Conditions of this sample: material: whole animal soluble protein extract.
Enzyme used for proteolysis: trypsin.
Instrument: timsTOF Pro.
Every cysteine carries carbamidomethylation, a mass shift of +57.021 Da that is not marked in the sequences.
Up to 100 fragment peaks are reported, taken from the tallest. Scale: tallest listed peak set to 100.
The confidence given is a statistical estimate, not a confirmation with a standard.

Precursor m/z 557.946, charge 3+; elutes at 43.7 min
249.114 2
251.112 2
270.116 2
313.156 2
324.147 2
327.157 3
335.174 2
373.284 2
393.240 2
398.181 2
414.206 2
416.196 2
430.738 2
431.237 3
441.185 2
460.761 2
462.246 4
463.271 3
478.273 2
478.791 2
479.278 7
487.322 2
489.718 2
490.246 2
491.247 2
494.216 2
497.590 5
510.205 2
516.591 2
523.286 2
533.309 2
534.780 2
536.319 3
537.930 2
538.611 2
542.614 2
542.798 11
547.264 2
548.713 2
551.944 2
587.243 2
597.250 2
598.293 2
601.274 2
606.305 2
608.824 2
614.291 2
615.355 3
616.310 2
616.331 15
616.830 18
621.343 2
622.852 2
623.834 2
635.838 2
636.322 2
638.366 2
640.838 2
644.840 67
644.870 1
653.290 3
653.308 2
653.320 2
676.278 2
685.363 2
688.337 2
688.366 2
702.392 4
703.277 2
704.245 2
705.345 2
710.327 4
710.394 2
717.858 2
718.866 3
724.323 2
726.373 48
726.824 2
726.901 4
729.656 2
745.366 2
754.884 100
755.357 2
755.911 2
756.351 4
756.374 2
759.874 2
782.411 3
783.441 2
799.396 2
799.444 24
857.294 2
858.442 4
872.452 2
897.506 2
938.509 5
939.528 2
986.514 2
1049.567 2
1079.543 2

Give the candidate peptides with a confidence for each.
YGYGFERPSAIQQR (secure)

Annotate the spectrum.
414.206  y3-NH3
431.237  y3
478.273  y8++
542.798  y9++
551.944  prec-H2O+++
615.355  y5
616.331  y10++
616.830  y10++ isotope
635.838  y11-H2O++
636.322  y11-NH3++
644.840  y11++
685.363  y6-NH3
702.392  y6
717.858  y12-NH3++
726.373  y12++
754.884  y13++
782.411  y7-NH3
799.444  y7
938.509  y8-NH3

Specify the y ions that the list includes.
y3, y5, y6, y7, y8, y9, y10, y11, y12 and y13.